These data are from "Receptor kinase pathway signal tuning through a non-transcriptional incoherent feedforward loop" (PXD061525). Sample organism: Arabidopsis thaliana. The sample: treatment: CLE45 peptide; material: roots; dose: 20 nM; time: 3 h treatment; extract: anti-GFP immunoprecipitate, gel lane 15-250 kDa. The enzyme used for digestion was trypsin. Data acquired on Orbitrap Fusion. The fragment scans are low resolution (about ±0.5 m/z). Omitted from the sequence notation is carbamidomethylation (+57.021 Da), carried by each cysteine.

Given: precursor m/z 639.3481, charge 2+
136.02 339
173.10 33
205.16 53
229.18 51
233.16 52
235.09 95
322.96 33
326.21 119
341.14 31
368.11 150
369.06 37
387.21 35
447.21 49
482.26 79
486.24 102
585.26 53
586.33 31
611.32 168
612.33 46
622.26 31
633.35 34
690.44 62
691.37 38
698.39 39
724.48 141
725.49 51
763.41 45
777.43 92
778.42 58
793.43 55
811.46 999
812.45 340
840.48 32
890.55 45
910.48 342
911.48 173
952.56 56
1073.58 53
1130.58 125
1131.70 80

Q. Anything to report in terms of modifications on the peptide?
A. Negative.

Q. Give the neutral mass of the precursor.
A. The neutral mass is 1276.682 Da, from (m/z − 1.00728) × 2.

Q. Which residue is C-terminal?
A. Leucine or isoleucine, L/I.

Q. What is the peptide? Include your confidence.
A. FGYVSLERPPL, 99%

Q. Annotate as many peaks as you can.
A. y2 at 229.18, y3 at 326.21, y4 at 482.26, y5 at 611.32, y6 at 724.48, y7 at 811.46, y8 at 910.48, y9 at 1073.58, y10 at 1130.58, b2 at 205.16, b3 at 368.11, b8 at 952.56, y7-H2O at 793.43, Imm-Y at 136.02, b3 13C at 369.06, y5 13C at 612.33, y6 13C at 725.49, y7 13C at 812.45, y8 13C at 911.48, y10 13C at 1131.70